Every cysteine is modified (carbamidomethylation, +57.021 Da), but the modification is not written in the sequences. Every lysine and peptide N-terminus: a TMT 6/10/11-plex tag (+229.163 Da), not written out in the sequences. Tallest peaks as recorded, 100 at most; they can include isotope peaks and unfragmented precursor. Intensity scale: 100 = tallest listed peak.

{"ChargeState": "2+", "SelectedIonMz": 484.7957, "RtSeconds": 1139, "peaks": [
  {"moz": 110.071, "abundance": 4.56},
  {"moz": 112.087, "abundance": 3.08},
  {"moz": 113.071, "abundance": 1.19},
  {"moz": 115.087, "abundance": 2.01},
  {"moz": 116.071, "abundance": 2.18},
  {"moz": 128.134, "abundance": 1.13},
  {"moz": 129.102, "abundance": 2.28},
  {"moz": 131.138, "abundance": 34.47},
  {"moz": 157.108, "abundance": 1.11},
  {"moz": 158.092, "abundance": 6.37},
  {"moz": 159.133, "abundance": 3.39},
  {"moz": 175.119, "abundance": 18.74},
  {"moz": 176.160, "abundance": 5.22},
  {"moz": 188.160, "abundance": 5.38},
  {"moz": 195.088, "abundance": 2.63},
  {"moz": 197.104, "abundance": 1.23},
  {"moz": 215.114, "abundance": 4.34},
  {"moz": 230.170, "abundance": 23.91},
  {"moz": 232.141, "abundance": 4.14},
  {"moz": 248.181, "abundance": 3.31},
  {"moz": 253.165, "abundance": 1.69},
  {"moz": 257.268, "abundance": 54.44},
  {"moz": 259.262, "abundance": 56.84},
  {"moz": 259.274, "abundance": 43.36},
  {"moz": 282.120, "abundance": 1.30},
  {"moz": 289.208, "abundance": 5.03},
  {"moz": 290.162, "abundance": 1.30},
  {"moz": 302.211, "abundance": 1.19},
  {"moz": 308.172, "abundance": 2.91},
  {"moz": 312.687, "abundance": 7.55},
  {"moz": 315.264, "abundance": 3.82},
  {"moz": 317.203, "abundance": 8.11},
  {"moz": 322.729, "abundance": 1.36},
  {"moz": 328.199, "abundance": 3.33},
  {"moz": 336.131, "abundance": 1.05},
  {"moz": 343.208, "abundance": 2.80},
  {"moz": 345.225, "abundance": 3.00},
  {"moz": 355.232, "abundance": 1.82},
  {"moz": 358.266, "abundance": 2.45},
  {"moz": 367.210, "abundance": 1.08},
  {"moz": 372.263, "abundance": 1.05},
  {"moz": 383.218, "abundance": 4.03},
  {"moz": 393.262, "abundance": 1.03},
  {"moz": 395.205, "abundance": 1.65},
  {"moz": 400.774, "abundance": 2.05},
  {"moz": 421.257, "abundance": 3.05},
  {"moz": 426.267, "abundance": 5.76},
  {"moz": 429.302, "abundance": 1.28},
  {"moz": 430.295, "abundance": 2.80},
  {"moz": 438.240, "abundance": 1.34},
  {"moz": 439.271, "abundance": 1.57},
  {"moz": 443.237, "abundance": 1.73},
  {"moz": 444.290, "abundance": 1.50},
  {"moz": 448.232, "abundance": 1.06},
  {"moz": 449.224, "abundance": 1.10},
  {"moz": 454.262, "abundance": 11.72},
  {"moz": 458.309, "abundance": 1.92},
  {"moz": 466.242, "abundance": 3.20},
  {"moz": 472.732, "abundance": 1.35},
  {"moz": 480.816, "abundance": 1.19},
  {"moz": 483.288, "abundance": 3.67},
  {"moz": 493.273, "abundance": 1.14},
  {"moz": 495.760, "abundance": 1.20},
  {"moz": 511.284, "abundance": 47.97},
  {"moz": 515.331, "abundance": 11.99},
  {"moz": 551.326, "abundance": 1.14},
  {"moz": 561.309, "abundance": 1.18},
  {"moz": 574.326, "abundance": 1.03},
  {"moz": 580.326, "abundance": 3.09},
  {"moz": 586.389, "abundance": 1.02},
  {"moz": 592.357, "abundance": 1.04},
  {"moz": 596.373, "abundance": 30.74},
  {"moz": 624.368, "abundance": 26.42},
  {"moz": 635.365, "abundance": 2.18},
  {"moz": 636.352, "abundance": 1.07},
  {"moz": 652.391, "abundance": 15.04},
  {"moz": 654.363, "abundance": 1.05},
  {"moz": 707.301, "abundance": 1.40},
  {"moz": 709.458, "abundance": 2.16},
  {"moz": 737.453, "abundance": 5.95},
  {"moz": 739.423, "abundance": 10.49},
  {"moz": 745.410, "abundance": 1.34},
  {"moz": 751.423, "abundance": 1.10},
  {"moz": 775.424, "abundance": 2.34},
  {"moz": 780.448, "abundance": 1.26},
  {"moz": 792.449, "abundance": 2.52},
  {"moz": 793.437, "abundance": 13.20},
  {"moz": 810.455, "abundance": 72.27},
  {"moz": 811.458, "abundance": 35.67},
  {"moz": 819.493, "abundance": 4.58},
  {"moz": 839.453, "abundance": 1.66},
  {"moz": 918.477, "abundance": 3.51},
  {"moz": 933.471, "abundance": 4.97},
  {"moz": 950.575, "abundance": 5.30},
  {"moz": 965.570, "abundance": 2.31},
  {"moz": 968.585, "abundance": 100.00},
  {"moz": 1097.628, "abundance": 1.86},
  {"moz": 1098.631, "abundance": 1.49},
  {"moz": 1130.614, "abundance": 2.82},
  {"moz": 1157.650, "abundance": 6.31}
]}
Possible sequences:
1. SHGLIGR (confidence 0.99)
PTMs: only the fixed ones
Precursor mass error: +0.3 ppm
Protein match: Coproheme decarboxylase (chdC, P39645)
Protein positions: 176-182
Taxon: Bacillus subtilis
Residues whose order the peaks leave open: none
Peak annotations:
  968.585 precursor+
  511.284 b3+
  131.138 reporter ion
  596.373 a4+
  624.368 b4+
  230.170 whole tag
  175.119 y1+
  652.391 y6+
  515.331 y5+
  454.262 b2+
  317.203 b1+
  312.687 b4++
  158.092 y1-NH3+
  737.453 b5+
  426.267 a2+
  289.208 a1+
  110.071 imm H
  215.114 y2-NH3+
  232.141 y2+
  328.199 y3-NH3+
  112.087 imm R-NH3
  421.257 int. HGLI
  345.225 y3+
  308.172 int. HGL
  635.365 y6-NH3+
  709.458 a5+
  458.309 y4+
  493.273 b3-H2O+
  128.134 reporter ion
  157.108 y1-H2O+

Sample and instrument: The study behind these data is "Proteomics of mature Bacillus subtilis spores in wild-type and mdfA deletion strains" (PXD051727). The specimen is from Bacillus subtilis PY79. The sample: strain: PY79; material: mature spores; extract: high pH reversed-phase peptide fraction; fraction: 5. The protease used was trypsin. Note that the instrument was Orbitrap Fusion.